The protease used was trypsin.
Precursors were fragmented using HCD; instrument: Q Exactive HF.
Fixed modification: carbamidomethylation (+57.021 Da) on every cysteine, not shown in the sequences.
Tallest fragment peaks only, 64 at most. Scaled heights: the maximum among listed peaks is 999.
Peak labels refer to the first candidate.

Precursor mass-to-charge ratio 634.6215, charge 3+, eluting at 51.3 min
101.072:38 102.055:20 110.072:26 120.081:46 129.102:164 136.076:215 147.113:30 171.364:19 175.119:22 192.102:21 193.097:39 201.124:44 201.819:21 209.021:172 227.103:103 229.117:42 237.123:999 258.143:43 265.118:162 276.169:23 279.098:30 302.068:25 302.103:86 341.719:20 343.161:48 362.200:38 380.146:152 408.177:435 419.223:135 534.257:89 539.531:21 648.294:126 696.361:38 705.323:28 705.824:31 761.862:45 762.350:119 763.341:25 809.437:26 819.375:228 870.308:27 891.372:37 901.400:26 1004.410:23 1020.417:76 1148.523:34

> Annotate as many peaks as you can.
147.113: y1; 362.200: y3; 419.223: y4; 534.257: y5; 648.294: y6; 762.350: y7; 891.372: y8; 1020.417: y9; 1148.523: y10; 705.323: y12++; 761.862: y13++; 819.375: y14++; 265.118: b2; 380.146: b3; 129.102: y1-H2O; 258.143: y2-NH3; 237.123: a2; 201.124: DL-CO internal; 229.117: DL internal; 276.169: FK internal; 279.098: YD internal; 343.161: DLN internal; 101.072: imm(Q); 102.055: imm(E); 120.081: imm(F); 136.076: imm(Y); 705.824: y12++ 13C

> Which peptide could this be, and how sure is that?
TYDLNFKEENNN[Deamidated]GSQK
Estimated probability: 98%

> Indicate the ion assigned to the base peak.
m/z 237.123 is a2: the first 2 residues (TY), charge 1+, minus CO.